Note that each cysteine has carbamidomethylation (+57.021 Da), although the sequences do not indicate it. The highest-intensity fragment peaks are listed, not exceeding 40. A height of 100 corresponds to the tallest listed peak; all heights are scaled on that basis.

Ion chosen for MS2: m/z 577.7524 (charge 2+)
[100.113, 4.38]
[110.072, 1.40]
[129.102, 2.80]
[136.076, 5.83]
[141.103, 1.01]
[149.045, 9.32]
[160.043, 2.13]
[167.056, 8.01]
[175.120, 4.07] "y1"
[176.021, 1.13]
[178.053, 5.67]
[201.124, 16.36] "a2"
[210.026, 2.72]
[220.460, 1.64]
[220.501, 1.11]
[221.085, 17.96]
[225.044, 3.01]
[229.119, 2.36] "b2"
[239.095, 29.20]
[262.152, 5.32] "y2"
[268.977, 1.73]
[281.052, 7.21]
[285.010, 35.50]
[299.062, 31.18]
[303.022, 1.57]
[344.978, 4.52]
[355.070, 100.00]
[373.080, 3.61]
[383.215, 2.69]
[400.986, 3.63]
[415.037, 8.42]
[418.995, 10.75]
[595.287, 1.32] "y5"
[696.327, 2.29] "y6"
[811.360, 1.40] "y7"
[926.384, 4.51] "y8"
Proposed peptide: DLDDTAFDSR [high]
PTMs: none | Calculated mass: 1153.4887 Da | Matched intensity: 11% | Backbone bonds with an ion: 6 of 9 | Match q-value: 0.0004

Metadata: The proteins were cleaved with trypsin. These spectra were measured on Orbitrap Fusion. Peaks come from MaxQuant's processed lists, in which most multiply charged fragments are given as 1+.